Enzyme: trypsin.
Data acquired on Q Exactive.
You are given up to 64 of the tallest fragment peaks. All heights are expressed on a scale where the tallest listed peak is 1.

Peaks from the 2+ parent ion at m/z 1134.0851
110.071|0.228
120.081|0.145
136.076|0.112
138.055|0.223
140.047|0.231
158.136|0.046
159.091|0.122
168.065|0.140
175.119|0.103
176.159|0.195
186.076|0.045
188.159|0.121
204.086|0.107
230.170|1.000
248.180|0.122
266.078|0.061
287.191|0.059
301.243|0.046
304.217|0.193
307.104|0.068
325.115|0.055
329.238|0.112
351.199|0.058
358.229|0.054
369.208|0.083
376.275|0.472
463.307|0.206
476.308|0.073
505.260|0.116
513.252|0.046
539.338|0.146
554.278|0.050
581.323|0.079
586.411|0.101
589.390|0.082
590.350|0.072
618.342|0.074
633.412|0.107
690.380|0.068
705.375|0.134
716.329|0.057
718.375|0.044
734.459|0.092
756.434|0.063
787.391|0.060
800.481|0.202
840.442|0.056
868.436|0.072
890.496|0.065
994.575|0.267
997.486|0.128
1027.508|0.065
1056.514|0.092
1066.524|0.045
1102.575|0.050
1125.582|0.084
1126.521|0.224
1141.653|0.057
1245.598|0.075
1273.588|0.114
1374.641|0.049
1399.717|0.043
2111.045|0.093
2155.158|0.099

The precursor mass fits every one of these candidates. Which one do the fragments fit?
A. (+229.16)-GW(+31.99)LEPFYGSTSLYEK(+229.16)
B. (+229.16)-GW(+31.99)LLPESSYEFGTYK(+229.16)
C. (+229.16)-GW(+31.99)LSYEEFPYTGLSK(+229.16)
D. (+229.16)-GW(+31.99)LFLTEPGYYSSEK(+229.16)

C, which is (+229.16)-GW(+31.99)LSYEEFPYTGLSK(+229.16). The counts of b and y ions that match are 4 for A, 5 for B, 15 for C and 4 for D.

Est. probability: 90%
Peaks accounted for: y1 +K(+229.16) (376.275) | y2 +S (463.307) | y4 +GL (633.412) | y5 +T (734.459) | y7 +PY (994.575) | y8 +F (1141.653) | y10 +EE (1399.717) | b1 +(+229.16)-G (287.191) | b2 +W(+31.99) (505.260) | b3 +L (618.342) | b4 +S (705.375) | b5 +Y (868.436) | b6 +E (997.486) | b7 +E (1126.521) | b8 +F (1273.588) | a3 (590.350) | a5 (840.442) | a8 (1245.598) | Imm-F (120.081) | Imm-Y (136.076) | Imm-W (159.091) | tag ion (230.170)